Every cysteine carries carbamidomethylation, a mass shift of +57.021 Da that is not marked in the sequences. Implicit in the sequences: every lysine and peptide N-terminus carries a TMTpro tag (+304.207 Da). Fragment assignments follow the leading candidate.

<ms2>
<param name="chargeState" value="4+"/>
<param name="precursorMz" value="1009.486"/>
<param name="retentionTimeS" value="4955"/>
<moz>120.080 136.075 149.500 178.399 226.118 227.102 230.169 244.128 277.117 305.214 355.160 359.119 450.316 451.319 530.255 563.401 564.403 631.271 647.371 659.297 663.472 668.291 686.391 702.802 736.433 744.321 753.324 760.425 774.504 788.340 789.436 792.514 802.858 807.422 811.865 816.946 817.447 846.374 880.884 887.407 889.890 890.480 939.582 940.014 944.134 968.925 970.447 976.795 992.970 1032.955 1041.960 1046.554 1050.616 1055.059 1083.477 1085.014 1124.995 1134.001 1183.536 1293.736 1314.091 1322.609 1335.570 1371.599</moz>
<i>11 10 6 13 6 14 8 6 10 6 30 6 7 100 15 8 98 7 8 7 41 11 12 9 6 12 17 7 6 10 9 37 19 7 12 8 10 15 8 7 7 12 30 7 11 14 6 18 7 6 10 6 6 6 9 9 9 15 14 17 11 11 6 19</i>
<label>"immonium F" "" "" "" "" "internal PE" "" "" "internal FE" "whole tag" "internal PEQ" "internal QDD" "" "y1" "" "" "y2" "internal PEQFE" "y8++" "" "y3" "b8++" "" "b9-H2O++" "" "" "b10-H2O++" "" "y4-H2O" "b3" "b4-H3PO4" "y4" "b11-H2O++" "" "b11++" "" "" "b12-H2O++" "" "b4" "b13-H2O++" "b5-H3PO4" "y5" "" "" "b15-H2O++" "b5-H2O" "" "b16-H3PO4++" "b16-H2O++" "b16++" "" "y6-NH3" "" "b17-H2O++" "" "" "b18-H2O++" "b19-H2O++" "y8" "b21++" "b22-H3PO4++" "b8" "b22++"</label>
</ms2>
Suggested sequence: RCS(+79.97)VTSMESTVSSGTQTTVQDDPEQFEVIK (fair, 80%); RCSVTS(+79.97)MESTVSSGTQTTVQDDPEQFEVIK (speculative, 5%)
Protein: Brefeldin A-inhibited guanine nucleotide-exchange protein 2 (ARFGEF2, Q9Y6D5)
Position in protein: 612-641

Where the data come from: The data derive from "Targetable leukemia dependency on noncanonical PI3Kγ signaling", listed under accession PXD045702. Organism: Homo sapiens. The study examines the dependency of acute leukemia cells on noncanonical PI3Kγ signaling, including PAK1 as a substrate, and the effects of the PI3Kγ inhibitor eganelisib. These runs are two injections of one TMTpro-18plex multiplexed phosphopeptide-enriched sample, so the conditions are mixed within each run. Conditions of this sample: extract: phosphopeptide enrichment (Fe-NTA). Digest: trypsin. Setup: Orbitrap Fusion Lumos, HCD.